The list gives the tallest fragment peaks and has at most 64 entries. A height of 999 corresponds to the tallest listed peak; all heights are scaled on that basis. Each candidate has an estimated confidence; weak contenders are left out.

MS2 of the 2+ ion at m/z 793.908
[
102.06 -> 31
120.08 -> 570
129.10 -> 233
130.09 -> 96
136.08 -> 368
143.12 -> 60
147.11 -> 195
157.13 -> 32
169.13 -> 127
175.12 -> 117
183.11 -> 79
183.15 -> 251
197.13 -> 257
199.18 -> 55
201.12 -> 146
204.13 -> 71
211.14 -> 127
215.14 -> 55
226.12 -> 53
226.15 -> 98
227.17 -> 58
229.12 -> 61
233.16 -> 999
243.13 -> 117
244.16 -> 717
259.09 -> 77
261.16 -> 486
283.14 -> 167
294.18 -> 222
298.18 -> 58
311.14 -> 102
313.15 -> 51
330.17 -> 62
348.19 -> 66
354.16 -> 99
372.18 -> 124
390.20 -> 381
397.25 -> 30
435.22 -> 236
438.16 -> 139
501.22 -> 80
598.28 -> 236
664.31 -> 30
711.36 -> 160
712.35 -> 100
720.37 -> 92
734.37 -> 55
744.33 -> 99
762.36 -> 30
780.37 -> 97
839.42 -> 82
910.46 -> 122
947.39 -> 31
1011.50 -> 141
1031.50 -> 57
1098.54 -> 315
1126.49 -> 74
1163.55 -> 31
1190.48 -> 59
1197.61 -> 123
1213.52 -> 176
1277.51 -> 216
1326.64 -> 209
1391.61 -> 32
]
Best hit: FIEVSTAQIYSSNK
Confidence: secure
Chemical formula: C71H111N17O24
Theoretical neutral mass: 1585.7988 Da
From protein: NAD-dependent epimerase/dehydratase family protein (DDB_G0276473, Q86HU8)
Residues: 124-137
Measured neutral mass: 1585.801 Da
Residues the ladder does not order: none
Peak assignments:
[
102.06 -> 31 (Imm-E)
120.08 -> 570 (Imm-F)
129.10 -> 233 (y1-H2O)
130.09 -> 96 (y1-NH3)
136.08 -> 368 (Imm-Y)
143.12 -> 60 (n/a)
147.11 -> 195 (y1)
157.13 -> 32 (n/a)
169.13 -> 127 (n/a)
175.12 -> 117 (n/a)
183.11 -> 79 (n/a)
183.15 -> 251 (n/a)
197.13 -> 257 (n/a)
199.18 -> 55 (n/a)
201.12 -> 146 (internal EV-CO)
204.13 -> 71 (n/a)
211.14 -> 127 (n/a)
215.14 -> 55 (internal IE-CO)
226.12 -> 53 (n/a)
226.15 -> 98 (n/a)
227.17 -> 58 (n/a)
229.12 -> 61 (internal EV)
233.16 -> 999 (a2)
243.13 -> 117 (internal IE)
244.16 -> 717 (n/a)
259.09 -> 77 (n/a)
261.16 -> 486 (b2)
283.14 -> 167 (n/a)
294.18 -> 222 (n/a)
298.18 -> 58 (n/a)
311.14 -> 102 (n/a)
313.15 -> 51 (n/a)
330.17 -> 62 (n/a)
348.19 -> 66 (y3)
354.16 -> 99 (n/a)
372.18 -> 124 (n/a)
390.20 -> 381 (b3)
397.25 -> 30 (n/a)
435.22 -> 236 (y4)
438.16 -> 139 (n/a)
501.22 -> 80 (n/a)
598.28 -> 236 (y5)
664.31 -> 30 (n/a)
711.36 -> 160 (y6)
712.35 -> 100 (n/a)
720.37 -> 92 (y13^2)
734.37 -> 55 (n/a)
744.33 -> 99 (n/a)
762.36 -> 30 (n/a)
780.37 -> 97 (n/a)
839.42 -> 82 (y7)
910.46 -> 122 (y8)
947.39 -> 31 (n/a)
1011.50 -> 141 (y9)
1031.50 -> 57 (n/a)
1098.54 -> 315 (y10)
1126.49 -> 74 (n/a)
1163.55 -> 31 (n/a)
1190.48 -> 59 (n/a)
1197.61 -> 123 (y11)
1213.52 -> 176 (n/a)
1277.51 -> 216 (n/a)
1326.64 -> 209 (b12)
1391.61 -> 32 (n/a)
]

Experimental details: Organisms in this study: Dictyostelium discoideum and Salmonella enterica subsp. enterica serovar Typhimurium str. 14028S. Recorded for this sample: fraction: gel slice 6. Enzymatic digestion was performed using trypsin. Spectra were recorded on Q Exactive using HCD fragmentation.